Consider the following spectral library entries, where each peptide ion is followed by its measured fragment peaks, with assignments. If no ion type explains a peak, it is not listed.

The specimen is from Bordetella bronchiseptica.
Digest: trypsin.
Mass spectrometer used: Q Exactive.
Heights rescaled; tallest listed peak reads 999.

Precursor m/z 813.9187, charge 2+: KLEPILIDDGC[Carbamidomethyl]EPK
[101.108, 168] a(1)
[129.102, 999] y(1)-18
[130.086, 155] y(1)-17
[147.113, 326] y(1)
[224.175, 124] b(2)-18
[226.155, 149] y(2)-18
[242.186, 159] b(2)
[244.165, 700] y(2)
[324.228, 179] internal PIL
[353.218, 365] b(3)-18
[355.198, 124] y(3)-18
[371.228, 530] b(3)
[590.260, 395] y(5)
[705.284, 217] y(6)
[820.311, 332] y(7)
[933.396, 298] y(8)
[1159.560, 96] y(10)
[1256.617, 634] y(11)
[1383.687, 87] b(12)
[1385.665, 131] y(12)
Probability correct: 0.90

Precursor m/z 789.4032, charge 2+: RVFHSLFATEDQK
[101.072, 208] Imm-Q
[102.056, 158] Imm-E
[110.072, 522] Imm-H
[112.087, 176] Imm-R-17
[120.081, 322] Imm-F
[129.103, 999] y(1)-18
[130.086, 515] y(1)-17
[147.113, 477] y(1)
[257.161, 263] y(2)-18
[258.145, 914] y(2)-17
[275.170, 464] y(2)
[540.297, 199] b(4)
[627.325, 176] b(5)
[740.412, 209] b(6)
[887.486, 198] b(7)
[1303.637, 436] b(11)
Probability correct: 0.99

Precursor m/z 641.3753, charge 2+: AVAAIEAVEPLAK
[102.056, 88] Imm-E
[115.087, 115] internal AA-28
[129.102, 383] y(1)-18
[130.087, 207] y(1)-17
[143.081, 73] internal AA
[143.118, 899] a(2)
[147.113, 263] y(1)
[157.134, 252] internal AI-28
[171.113, 873] b(2)
[183.149, 189] internal PL-28
[185.128, 128] internal AI
[200.139, 103] y(2)-18
[201.088, 92] internal EA
[211.144, 177] internal PL
[215.139, 73] internal IE-28
[218.150, 238] y(2)
[242.150, 944] b(3)
[243.133, 97] internal IE
[256.166, 96] internal AAI
[282.181, 187] internal PLA
[285.191, 96] a(4)
[300.155, 95] internal EAV
[313.188, 479] b(4)
[428.287, 999] y(4)
[539.319, 101] y(5)-18
[557.328, 102] y(5)
[656.399, 103] y(6)
[727.432, 310] y(7)
[854.452, 244] b(9)
[856.474, 389] y(8)
[969.558, 194] y(9)
[1111.632, 119] y(11)
Probability correct: 0.99